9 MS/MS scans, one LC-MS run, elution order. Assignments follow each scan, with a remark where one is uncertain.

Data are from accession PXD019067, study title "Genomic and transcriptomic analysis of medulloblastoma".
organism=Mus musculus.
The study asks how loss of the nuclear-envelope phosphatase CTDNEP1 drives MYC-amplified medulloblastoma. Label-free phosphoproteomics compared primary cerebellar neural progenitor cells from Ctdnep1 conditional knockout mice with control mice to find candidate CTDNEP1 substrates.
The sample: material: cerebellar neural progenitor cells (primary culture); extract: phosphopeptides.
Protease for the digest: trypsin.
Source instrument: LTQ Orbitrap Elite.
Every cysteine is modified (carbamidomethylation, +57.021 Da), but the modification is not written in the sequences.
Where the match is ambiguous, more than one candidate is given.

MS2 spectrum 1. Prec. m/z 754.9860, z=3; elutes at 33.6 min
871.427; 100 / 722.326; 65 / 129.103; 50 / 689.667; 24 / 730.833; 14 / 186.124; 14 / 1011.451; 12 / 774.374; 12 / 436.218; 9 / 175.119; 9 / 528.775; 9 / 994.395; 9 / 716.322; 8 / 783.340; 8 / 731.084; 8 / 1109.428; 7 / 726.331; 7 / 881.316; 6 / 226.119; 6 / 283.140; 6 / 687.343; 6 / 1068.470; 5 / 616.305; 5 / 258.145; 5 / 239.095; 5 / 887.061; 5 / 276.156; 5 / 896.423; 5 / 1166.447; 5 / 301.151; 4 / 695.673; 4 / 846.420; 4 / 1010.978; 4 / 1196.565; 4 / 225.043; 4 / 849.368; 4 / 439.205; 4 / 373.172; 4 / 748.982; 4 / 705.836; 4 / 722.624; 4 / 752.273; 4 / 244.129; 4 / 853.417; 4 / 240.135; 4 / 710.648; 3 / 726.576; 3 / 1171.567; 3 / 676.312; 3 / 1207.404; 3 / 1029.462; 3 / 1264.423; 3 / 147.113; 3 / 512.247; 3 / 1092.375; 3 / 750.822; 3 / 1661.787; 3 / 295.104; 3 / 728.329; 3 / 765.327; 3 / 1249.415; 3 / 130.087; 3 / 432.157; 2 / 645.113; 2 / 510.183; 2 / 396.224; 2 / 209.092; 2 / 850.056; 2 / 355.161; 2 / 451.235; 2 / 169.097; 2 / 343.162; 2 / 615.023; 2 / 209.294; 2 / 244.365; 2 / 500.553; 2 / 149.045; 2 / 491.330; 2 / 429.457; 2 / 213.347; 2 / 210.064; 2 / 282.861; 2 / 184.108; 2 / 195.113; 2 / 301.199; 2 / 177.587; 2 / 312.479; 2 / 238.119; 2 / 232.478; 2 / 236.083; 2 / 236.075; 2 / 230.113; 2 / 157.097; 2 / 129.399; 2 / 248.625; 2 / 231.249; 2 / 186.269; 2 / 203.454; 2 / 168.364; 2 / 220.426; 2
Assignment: S(ph)RSGSS(ph)QELDGKPSASPQER (speculative); or S(ph)RSGS(ph)SQELDGKPSASPQER (speculative); or S(ph)RS(ph)GSSQELDGKPSASPQER (speculative); or SRSGS(ph)S(ph)QELDGKPSASPQER (speculative)
Peak labels, assuming the first: [(175.119, "y1"), (186.124, "internal GK"), (226.119, "internal PQ"), (301.151, "internal DGK"), (343.162, "internal PSAS"), (355.161, "internal PQE"), (436.218, "y8^2"), (512.247, "y4-NH3"), (528.775, "y10^2"), (616.305, "y5"), (687.343, "y6"), (722.326, "precursor-H3PO4^3"), (748.982, "precursor-H2O^3"), (752.273, "b7-H3PO4"), (774.374, "y7"), (853.417, "y8-H2O"), (871.427, "y8"), (881.316, "b8-H3PO4"), (994.395, "b9-H3PO4"), (1092.375, "b9"), (1109.428, "b10-H3PO4"), (1166.447, "b11-H3PO4"), (1171.567, "y11"), (1207.404, "b10"), (1264.423, "b11")]

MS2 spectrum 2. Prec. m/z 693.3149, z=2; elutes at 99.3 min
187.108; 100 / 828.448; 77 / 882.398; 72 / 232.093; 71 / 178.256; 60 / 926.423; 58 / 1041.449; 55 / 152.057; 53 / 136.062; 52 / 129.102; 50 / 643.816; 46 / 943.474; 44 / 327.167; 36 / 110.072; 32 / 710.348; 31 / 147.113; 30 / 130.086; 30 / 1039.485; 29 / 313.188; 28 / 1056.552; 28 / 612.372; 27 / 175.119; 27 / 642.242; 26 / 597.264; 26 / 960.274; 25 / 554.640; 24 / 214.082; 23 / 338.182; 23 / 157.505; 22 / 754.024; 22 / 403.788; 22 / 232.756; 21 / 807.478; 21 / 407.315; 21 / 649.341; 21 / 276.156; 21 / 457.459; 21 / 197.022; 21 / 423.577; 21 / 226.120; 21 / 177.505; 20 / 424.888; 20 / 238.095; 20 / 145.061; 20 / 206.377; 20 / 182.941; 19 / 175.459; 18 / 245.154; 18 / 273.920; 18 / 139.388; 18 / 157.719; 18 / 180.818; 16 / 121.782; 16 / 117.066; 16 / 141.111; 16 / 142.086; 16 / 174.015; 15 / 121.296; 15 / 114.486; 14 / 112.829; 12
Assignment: SGSLDSELSVS(ph)PK (good)
Peak labels: [(117.066, "a2"), (129.102, "y1-H2O"), (130.086, "y1-NH3"), (145.061, "b2"), (147.113, "y1"), (214.082, "b3-H2O"), (232.093, "b3"), (313.188, "y3-H3PO4"), (327.167, "b4-H2O"), (597.264, "y5"), (612.372, "y6-H3PO4"), (710.348, "y6"), (828.448, "y8-H3PO4"), (926.423, "y8"), (943.474, "y9-H3PO4"), (1041.449, "y9"), (1056.552, "y10-H3PO4")]

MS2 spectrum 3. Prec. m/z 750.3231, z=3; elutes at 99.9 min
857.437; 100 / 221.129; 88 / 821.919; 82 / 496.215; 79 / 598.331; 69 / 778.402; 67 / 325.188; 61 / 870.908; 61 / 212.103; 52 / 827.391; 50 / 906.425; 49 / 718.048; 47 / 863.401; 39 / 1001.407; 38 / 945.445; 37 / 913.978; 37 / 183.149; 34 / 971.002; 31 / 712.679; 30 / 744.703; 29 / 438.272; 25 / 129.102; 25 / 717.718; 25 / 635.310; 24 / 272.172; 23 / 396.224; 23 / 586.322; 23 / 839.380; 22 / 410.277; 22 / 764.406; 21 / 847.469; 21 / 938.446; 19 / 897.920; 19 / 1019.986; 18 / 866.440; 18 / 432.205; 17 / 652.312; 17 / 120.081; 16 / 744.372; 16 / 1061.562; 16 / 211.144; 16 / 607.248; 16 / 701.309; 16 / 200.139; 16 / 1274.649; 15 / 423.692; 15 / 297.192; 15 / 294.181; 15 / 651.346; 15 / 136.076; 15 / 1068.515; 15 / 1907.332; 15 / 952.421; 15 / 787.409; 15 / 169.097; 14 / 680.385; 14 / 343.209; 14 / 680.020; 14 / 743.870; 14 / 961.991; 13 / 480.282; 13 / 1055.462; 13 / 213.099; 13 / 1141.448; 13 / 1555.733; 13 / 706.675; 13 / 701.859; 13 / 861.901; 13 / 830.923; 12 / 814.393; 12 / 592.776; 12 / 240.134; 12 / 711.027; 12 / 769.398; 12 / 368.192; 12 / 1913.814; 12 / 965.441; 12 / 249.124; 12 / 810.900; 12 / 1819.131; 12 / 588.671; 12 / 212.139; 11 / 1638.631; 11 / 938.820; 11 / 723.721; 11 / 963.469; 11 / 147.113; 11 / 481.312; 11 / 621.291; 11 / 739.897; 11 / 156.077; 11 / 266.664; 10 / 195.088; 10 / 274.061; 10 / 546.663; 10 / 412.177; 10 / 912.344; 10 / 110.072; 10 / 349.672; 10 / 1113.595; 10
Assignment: KQEADELS(ph)GDASVEDDSFVK (fair); or KQEADELSGDAS(ph)VEDDSFVK (speculative)
Peak labels, assuming the first: [(120.081, "b2-H2O^2"), (129.102, "y1-H2O"), (147.113, "y1"), (240.134, "b2-NH3"), (368.192, "b3-H2O"), (480.282, "y4"), (701.309, "b6"), (814.393, "b7"), (839.380, "y7"), (938.446, "y8"), (1055.462, "b10-H3PO4")]

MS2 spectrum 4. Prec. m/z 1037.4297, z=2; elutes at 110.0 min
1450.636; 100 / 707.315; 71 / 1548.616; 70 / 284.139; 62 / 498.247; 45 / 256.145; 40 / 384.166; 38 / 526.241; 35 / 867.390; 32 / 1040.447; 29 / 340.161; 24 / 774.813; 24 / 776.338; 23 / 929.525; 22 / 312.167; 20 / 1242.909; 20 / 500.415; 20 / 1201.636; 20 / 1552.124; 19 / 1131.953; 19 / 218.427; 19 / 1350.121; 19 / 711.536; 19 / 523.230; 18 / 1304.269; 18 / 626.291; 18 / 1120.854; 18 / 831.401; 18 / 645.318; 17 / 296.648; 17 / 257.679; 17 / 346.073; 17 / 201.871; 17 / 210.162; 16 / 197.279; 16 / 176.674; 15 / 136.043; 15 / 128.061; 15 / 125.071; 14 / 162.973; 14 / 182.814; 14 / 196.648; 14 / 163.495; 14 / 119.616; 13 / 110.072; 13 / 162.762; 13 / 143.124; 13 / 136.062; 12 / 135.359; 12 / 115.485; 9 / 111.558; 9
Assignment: GGGAPWPGGAQTYS(ph)PSSTCR (good)
Peak labels: [(312.167, "a5"), (340.161, "b5"), (498.247, "a6"), (523.230, "y4"), (526.241, "b6"), (707.315, "y6"), (774.813, "y14^2"), (776.338, "y7-H3PO4"), (867.390, "y16-H3PO4^2"), (1040.447, "y9-H3PO4"), (1450.636, "y14-H3PO4"), (1548.616, "y14")]

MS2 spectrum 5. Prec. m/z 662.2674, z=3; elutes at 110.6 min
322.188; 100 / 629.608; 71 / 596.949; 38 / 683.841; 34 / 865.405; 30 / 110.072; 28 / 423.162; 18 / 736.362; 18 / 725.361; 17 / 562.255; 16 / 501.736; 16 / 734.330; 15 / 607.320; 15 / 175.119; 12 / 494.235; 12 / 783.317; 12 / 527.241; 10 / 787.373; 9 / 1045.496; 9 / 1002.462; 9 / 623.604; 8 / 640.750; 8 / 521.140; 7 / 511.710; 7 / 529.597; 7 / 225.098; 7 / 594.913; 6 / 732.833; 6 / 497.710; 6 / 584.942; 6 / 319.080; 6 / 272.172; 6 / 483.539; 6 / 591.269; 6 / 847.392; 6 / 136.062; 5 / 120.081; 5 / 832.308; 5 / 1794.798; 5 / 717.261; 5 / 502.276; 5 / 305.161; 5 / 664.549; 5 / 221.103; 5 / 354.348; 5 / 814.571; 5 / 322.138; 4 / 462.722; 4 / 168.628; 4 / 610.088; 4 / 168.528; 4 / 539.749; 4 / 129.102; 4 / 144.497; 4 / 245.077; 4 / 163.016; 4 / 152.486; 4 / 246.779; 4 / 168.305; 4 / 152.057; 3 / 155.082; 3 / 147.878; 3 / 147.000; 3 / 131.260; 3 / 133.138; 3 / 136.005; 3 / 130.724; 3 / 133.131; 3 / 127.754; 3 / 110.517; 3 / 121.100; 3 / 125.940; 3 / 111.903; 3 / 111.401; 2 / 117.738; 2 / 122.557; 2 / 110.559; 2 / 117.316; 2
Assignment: DS(ph)HTPVS(ph)VHEEIGDFR (tentative); or DSHT(ph)PVS(ph)VHEEIGDFR (tentative)
Peak labels, assuming the first: [(110.072, "immonium H"), (120.081, "immonium F"), (175.119, "y1"), (305.161, "y2-NH3"), (322.188, "y2"), (423.162, "b4-H3PO4"), (494.235, "y4"), (501.736, "y8^2"), (511.710, "b9-H3PO4^2"), (521.140, "b4"), (607.320, "y5"), (629.608, "precursor-H3PO4^3"), (640.750, "b11-H3PO4^2"), (683.841, "y12-H3PO4^2"), (717.261, "b6"), (732.833, "y12^2"), (736.362, "y6"), (783.317, "b14-H3PO4^2"), (832.308, "b14^2"), (847.392, "y7-H2O"), (865.405, "y7"), (1002.462, "y8")]

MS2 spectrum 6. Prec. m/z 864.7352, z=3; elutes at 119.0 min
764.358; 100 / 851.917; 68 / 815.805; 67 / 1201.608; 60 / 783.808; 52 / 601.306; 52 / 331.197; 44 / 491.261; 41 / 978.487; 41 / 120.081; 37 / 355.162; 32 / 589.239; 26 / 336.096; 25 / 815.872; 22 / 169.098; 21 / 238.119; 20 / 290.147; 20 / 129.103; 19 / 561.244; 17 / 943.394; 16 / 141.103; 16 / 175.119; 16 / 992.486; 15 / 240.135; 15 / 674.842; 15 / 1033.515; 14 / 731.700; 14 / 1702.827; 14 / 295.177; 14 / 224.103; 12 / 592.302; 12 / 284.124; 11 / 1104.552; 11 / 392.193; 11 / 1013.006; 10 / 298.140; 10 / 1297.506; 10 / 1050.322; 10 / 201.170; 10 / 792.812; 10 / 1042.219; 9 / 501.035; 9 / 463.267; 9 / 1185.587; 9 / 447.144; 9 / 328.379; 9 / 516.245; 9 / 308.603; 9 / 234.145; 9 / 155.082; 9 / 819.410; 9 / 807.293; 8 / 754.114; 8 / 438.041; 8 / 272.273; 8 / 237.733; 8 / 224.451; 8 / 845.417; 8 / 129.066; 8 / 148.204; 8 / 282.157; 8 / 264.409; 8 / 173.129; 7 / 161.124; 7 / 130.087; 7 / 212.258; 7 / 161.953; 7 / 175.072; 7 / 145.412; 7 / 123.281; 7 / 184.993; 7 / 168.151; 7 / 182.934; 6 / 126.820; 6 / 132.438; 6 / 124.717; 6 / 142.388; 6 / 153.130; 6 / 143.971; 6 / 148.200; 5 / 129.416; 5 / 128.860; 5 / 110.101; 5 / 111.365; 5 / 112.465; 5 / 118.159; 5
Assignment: DSVPAS(ph)PGVPAADFPAETEQSKPSK (fair); or DS(ph)VPASPGVPAADFPAETEQSKPSK (speculative)
Peak labels, assuming the first: [(120.081, "immonium F"), (129.103, "y1-H2O"), (130.087, "y1-NH3"), (175.072, "a2"), (234.145, "y2"), (240.135, "internal PAA"), (284.124, "b3-H2O"), (298.140, "internal PAE"), (331.197, "y3"), (336.096, "internal PAS(ph)"), (355.162, "internal PAAD"), (589.239, "internal PAS(ph)PGV"), (592.302, "y11-H2O^2"), (601.306, "y11^2"), (674.842, "y12^2"), (764.358, "y22^3"), (851.917, "y16^2"), (978.487, "y19^2"), (1013.006, "y20-H3PO4^2"), (1033.515, "y9"), (1104.552, "y10"), (1201.608, "y11"), (1702.827, "y16")]

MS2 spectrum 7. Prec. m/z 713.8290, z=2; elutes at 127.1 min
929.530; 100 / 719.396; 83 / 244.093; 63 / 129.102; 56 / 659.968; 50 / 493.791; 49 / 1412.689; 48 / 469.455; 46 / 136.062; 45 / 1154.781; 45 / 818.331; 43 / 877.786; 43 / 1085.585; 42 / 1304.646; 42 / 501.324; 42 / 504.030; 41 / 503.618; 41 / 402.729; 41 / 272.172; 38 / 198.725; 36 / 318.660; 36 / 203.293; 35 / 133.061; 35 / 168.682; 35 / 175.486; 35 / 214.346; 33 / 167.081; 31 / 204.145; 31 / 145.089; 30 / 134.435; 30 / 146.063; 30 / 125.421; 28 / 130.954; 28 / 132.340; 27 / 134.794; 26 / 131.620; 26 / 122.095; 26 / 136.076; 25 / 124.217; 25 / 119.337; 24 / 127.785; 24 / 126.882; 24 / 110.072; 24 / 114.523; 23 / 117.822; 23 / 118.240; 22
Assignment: DQSS(ph)PLSAAETLK (fair); or DQS(ph)SPLSAAETLK (speculative)
Peak labels, assuming the first: [(129.102, "y1-H2O"), (244.093, "b2"), (719.396, "y7"), (929.530, "y9"), (1085.585, "y11-H3PO4")]

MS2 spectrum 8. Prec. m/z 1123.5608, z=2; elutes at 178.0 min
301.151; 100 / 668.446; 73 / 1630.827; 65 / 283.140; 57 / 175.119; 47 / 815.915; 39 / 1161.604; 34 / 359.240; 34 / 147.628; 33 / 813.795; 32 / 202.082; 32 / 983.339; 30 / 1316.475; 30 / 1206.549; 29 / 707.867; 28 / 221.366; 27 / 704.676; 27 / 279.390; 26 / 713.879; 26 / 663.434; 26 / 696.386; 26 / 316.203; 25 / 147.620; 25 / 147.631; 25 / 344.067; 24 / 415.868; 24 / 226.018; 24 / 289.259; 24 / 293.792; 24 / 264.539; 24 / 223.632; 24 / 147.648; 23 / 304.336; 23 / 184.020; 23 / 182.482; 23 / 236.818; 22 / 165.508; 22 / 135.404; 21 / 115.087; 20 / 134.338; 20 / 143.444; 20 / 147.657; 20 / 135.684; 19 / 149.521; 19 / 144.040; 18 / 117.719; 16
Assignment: NSVLSDPGLDSPQTS(ph)PVILAR (good)
Peak labels: [(175.119, "y1"), (202.082, "b2"), (283.140, "b3-H2O"), (301.151, "b3"), (359.240, "y3"), (668.446, "y6"), (815.915, "y15^2"), (1161.604, "y10"), (1630.827, "y15")]

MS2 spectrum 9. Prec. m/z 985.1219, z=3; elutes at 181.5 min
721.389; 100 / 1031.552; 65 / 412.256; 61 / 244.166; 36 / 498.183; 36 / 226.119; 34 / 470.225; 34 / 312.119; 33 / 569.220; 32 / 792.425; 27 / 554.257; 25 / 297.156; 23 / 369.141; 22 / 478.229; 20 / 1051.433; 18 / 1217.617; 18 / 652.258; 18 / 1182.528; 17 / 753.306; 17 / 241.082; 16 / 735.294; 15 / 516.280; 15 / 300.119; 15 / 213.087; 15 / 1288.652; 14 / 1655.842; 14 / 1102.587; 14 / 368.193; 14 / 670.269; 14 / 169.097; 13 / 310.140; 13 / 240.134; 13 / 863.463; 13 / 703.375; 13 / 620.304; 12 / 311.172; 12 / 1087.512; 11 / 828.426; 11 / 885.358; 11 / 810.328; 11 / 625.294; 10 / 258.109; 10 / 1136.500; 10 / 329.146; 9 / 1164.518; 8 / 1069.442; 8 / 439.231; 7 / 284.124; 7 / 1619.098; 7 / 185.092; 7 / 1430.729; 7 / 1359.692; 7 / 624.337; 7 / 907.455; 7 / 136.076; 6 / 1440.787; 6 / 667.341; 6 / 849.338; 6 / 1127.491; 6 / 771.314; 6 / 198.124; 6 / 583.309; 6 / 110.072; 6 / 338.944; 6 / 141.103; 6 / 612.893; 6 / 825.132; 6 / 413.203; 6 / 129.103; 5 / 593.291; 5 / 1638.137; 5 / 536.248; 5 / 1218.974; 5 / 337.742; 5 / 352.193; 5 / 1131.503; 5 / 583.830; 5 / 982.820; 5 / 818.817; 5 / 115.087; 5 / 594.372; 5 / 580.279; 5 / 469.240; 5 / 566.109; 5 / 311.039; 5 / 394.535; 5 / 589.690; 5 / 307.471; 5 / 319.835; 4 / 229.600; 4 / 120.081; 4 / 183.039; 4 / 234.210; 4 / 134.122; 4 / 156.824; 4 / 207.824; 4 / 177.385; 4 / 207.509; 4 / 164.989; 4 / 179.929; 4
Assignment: (ac)-S(ph)EAGEATTGGTTLPQAAADAPAAAPPDPAPK (firm)
Peak labels: [(129.103, "y1-H2O"), (141.103, "internal AP-CO"), (169.097, "internal AP"), (185.092, "internal PD-CO"), (198.124, "internal PQ-CO"), (213.087, "internal PD"), (226.119, "internal PQ"), (240.134, "internal APA"), (241.082, "b2-H3PO4"), (244.166, "y2"), (258.109, "internal EAG"), (284.124, "internal DAP"), (297.156, "internal PQA"), (310.140, "internal PPD"), (311.172, "internal APAA"), (312.119, "b3-H3PO4"), (329.146, "internal AGEA"), (352.193, "y7-H2O^2"), (368.193, "internal PQAA"), (369.141, "b4-H3PO4"), (412.256, "y4"), (439.231, "internal PQAAA"), (478.229, "internal PPDPA"), (498.183, "b5-H3PO4"), (516.280, "y11^2"), (554.257, "internal PQAAAD"), (569.220, "b6-H3PO4"), (624.337, "y6"), (670.269, "b7-H3PO4"), (703.375, "y7-H2O"), (721.389, "y7"), (771.314, "b8-H3PO4"), (792.425, "y8"), (828.426, "y18^2"), (863.463, "y9"), (885.358, "b10-H3PO4"), (1031.552, "y11"), (1102.587, "y12"), (1217.617, "y13"), (1288.652, "y14"), (1359.692, "y15"), (1430.729, "y16"), (1655.842, "y18")]